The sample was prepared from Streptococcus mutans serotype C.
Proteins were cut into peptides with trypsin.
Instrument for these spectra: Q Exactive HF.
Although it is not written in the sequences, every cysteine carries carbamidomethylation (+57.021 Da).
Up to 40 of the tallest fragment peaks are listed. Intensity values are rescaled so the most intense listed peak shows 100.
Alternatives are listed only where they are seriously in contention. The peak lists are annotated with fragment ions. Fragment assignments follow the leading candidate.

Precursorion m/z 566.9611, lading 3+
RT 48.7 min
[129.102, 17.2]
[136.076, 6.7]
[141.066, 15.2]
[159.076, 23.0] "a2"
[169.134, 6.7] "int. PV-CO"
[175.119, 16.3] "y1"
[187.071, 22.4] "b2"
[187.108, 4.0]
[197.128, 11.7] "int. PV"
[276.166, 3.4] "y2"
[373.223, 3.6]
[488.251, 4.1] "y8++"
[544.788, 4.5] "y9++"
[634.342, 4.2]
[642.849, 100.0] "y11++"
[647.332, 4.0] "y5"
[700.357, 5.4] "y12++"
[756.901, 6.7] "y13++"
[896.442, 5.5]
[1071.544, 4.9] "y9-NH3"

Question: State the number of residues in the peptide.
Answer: Length: 15 residues.

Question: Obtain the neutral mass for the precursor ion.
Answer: It is 1697.861 Da, since (m/z − 1.00728) × 3 gives that value.

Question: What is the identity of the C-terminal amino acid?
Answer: Arginine, i.e. R.

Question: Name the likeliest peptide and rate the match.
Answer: GEIDPVIGRDEEITR (prob. 99%)

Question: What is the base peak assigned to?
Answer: m/z 642.849 represents y11++, namely the last 11 residues (PVIGRDEEITR), charge 2+.

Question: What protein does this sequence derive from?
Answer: ATP-dependent Clp protease ATP-binding subunit (IGS65_005135, A0AAX1JZI0), residues 128 to 142.

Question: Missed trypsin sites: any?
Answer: 1: after R9.